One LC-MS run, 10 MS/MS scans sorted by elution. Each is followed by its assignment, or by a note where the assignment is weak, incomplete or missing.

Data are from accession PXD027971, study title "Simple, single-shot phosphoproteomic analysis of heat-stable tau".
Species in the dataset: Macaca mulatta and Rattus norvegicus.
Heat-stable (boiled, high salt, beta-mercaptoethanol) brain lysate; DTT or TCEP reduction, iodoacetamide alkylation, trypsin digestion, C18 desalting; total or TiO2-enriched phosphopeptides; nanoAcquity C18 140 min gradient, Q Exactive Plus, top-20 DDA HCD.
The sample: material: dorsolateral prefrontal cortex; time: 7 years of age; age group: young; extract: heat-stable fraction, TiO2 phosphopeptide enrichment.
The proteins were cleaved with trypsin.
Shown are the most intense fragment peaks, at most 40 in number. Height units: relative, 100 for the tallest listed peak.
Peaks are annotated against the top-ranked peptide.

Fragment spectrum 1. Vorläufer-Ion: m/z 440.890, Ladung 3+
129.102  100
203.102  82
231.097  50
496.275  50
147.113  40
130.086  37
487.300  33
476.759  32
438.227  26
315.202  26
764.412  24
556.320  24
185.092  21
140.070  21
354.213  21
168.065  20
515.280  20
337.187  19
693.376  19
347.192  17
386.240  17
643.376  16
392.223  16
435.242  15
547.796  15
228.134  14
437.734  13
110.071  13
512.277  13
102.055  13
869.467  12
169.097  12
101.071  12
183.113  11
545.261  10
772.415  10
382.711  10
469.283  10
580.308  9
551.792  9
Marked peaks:
- 102.06: immonium E
- 129.10: y1-H2O
- 130.09: y1-NH3
- 147.11: y1
- 183.11: b2-NH3
- 315.20: y3
- 354.21: b4-H3PO4
- 386.24: y4
- 435.24: y8++
- 476.76: y9-H3PO4++
- 512.28: y10-H3PO4++
- 515.28: y5
- 547.80: y11-H3PO4++
- 580.31: b6-H3PO4
- 643.38: y6
- 772.42: y7
- 869.47: y8
Proposed peptide: KAAT(ph)PEKEAPAK - confident, 99%

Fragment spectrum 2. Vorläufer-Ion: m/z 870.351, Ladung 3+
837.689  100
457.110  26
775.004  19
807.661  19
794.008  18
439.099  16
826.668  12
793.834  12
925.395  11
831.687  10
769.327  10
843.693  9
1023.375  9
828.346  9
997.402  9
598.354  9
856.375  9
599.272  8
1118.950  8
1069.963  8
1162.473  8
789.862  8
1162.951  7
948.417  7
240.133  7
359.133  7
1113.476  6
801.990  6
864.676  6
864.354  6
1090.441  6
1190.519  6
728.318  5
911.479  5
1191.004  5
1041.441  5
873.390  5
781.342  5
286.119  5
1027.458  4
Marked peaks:
- 286.12: b3
- 599.27: y5
- 728.32: y6
- 789.86: y13-H3PO4++
- 793.83: b15++
- 807.66: y21+++
- 826.67: y22+++
- 828.35: b16-H3PO4++
- 837.69: parent-H3PO4+++
- 856.38: y7
- 864.35: parent-H2O+++
- 864.68: parent-NH3+++
- 925.40: y8-H3PO4
- 948.42: y16-H3PO4++
- 997.40: y16++
- 1023.38: y8
- 1041.44: y18-H3PO4++
- 1069.96: y19-H3PO4++
- 1090.44: y18++
- 1113.48: y20-H3PO4++
- 1118.95: y19++
- 1162.47: y20++
- 1190.52: y22-H3PO4++
Proposed peptide: MGPSGGEGMEPERRDS(ph)QESSSYR - probable, 90%

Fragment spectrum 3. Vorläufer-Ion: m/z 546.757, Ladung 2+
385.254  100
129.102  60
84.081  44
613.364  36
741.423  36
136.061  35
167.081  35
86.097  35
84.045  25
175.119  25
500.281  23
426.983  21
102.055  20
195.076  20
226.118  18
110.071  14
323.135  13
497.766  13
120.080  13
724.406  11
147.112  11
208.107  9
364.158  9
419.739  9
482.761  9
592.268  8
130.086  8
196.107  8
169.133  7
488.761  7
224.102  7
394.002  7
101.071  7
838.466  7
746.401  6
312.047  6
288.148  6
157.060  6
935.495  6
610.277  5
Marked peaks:
- 84.05: immonium Q-NH3
- 86.10: immonium L/I
- 101.07: immonium Q
- 157.06: b2-H3PO4
- 175.12: y1
- 226.12: internal PQ
- 385.25: y3
- 419.74: y7++
- 497.77: parent-H3PO4++
- 500.28: y4
- 610.28: b6-H3PO4
- 613.36: y5
- 741.42: y6
Proposed peptide: SS(ph)PQLDPLR - likely, 70%; or S(ph)SPQLDPLR - unlikely, 25%
The doubt is over which residue is modified.

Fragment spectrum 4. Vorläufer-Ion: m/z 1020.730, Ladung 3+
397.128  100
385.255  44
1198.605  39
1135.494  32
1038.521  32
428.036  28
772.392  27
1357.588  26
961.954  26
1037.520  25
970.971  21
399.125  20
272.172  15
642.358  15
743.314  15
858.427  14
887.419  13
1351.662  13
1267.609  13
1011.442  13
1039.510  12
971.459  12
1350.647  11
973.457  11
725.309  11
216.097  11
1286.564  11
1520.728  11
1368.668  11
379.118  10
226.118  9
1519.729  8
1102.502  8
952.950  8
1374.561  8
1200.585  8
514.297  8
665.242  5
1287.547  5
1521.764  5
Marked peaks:
- 216.10: b2
- 385.26: y3
- 514.30: y4
- 642.36: y5
- 858.43: y7
- 973.46: y8
- 1102.50: y9
- 1357.59: y12-H3PO4
Proposed peptide: SQSDLDDQHDYDSVAS(ph)DEDTDQEPLR - likely, 80%

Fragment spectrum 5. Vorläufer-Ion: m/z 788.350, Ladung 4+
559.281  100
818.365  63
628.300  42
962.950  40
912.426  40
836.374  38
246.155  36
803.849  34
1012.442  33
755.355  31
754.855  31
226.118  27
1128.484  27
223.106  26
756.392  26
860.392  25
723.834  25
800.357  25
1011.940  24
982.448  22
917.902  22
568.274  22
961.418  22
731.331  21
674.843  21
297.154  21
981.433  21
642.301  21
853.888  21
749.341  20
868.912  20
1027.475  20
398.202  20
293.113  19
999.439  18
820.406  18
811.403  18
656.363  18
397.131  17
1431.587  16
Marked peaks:
- 223.11: y4-NH3++
- 246.16: y2
- 293.11: internal YE
- 398.20: b4
- 559.28: y5
- 568.27: b6-H2O
- 628.30: y6-H3PO4
- 642.30: y11++
- 674.84: y12-H3PO4++
- 723.83: y12++
- 731.33: b7-H2O
- 749.34: b7
- 754.86: y13-H3PO4++
- 755.36: y13-H3PO4++ M+1
- 756.39: y7-H3PO4
- 803.85: y13++
- 811.40: y14-H3PO4++
- 818.37: b8-H2O
- 836.37: b8
- 860.39: y14++
- 868.91: y15-H3PO4++
- 912.43: y16-H3PO4++
- 917.90: y15++
- 961.42: y16++
- 962.95: y17-H3PO4++
- 981.43: b9-H2O
- 999.44: b9
- 1011.94: y17++
- 1012.44: y17++ M+1
- 1027.48: y18-H3PO4++
- 1128.48: b10
- 1431.59: b13
Proposed peptide: PTQASTYSYETSDLC(cam)YTAEKKS(ph)PSEAR - unlikely, 35%; or TPQASTYSYETSDLC(cam)YTAEKKS(ph)PSEAR - unlikely, 35%
Two adjacent residues could be the other way round.

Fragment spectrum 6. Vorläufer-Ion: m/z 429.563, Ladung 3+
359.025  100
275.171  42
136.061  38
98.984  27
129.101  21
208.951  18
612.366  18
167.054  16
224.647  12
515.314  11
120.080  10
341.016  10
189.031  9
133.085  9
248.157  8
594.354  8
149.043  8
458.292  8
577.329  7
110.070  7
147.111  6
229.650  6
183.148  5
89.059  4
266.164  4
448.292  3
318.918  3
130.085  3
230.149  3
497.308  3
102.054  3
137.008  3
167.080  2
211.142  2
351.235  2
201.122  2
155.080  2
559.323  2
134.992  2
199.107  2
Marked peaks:
- 129.10: y1-H2O
- 130.09: y1-NH3
- 147.11: y1
- 199.11: b2
- 229.65: y4++
- 230.15: y2-H2O
- 248.16: y2
- 458.29: y4
- 497.31: y5-H2O
- 515.31: y5
- 577.33: b6-H3PO4
- 594.35: y6-H2O
- 612.37: y6
Proposed peptide: TPLVS(ph)PPGPLTK - confident, 99%

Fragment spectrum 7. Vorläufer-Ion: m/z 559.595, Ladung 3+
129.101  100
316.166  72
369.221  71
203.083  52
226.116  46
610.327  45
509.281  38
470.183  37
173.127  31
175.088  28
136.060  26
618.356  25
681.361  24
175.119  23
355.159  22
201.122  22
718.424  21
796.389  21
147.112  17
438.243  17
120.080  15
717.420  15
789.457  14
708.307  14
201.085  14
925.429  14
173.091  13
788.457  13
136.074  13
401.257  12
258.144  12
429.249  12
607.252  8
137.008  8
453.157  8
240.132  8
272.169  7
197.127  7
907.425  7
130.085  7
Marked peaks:
- 173.09: internal AT
- 175.09: a2
- 175.12: y1
- 203.08: b2
- 226.12: internal PQ
- 272.17: y2
- 316.17: b3
- 355.16: internal PQE
- 369.22: y3
- 401.26: a4
- 429.25: b4
- 438.24: y4-H3PO4
- 470.18: internal PQED
- 509.28: y5-H3PO4
- 607.25: y5
- 610.33: y6-H3PO4
- 681.36: y7-H3PO4
- 708.31: y6
- 796.39: y8-H3PO4
- 925.43: y9-H3PO4
Proposed peptide: MALLPQEDATAS(ph)PPR - confident, 99%

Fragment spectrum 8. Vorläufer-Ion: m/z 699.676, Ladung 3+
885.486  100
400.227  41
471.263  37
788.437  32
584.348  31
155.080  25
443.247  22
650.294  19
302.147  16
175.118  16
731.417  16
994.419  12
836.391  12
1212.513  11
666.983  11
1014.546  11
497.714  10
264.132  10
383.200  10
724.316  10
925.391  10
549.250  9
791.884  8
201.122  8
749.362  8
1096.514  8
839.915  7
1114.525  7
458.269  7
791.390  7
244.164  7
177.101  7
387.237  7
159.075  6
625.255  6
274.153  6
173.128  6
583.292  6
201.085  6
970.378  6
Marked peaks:
- 155.08: internal PG
- 159.08: internal SA
- 175.12: y1
- 201.09: internal AE
- 302.15: internal PGF
- 383.20: y4-NH3
- 400.23: y4
- 443.25: y9++
- 471.26: y5
- 497.71: b9-H2O++
- 584.35: y6
- 625.26: b5
- 724.32: b6
- 731.42: y7
- 788.44: y8
- 885.49: y9
- 925.39: b8
- 994.42: b9-H2O
- 1114.53: b11-H3PO4
- 1212.51: b11
Proposed peptide: KTS(ph)LDVSNSAEPGFLAPGAR - possible, 55%; or KT(ph)SLDVSNSAEPGFLAPGAR - unlikely, 35%
The doubt is over which residue is modified.

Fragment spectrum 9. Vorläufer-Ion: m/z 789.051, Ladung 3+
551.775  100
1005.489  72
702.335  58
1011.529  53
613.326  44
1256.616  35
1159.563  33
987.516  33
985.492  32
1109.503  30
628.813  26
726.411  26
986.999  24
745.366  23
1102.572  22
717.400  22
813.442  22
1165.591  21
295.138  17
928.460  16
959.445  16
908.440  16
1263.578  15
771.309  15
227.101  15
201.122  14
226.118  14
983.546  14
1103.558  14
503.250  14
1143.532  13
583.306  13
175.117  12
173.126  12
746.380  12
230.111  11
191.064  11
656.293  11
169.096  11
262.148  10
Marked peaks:
- 169.10: internal PA
- 175.12: y1
- 226.12: b3
- 295.14: b4-H3PO4
- 503.25: y8++
- 551.78: y9++
- 583.31: b13-H3PO4++
- 628.81: y11++
- 908.44: y7
- 987.00: y18++
- 1005.49: y8
- 1011.53: b11-H3PO4
- 1109.50: b11
- 1159.56: y10
- 1165.59: b13-H3PO4
- 1256.62: y11
- 1263.58: b13
Proposed peptide: GPAS(ph)PPRTPPAPGPPSFEEQLR - probable, 85%

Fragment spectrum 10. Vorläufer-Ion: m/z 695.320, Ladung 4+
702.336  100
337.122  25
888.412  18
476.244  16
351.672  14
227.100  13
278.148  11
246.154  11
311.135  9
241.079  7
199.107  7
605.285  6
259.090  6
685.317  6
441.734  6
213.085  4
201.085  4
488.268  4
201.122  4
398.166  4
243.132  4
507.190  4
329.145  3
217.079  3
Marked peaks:
- 199.11: internal PT
- 201.09: b2
- 227.10: internal PE
- 246.15: y2
- 311.14: b3-H2O
- 329.15: b3
- 351.67: y6++
- 398.17: b4-H2O
- 476.24: y4
- 605.29: y5
- 685.32: y6-NH3
- 702.34: y6
- 888.41: y7
Proposed peptide: EAQSPS(ph)PPHPVSMGPPTLWPETEAR - possible, 40%; or EAQS(ph)PSPPHPVSMGPPTLWPETEAR - unlikely, 35%; or EAQSPSPPHPVS(ph)MGPPTLWPETEAR - unlikely, 10%; or EAQSPSPPHPVSMGPPT(ph)LWPETEAR - unlikely, 5%
The doubt is over which residue is modified.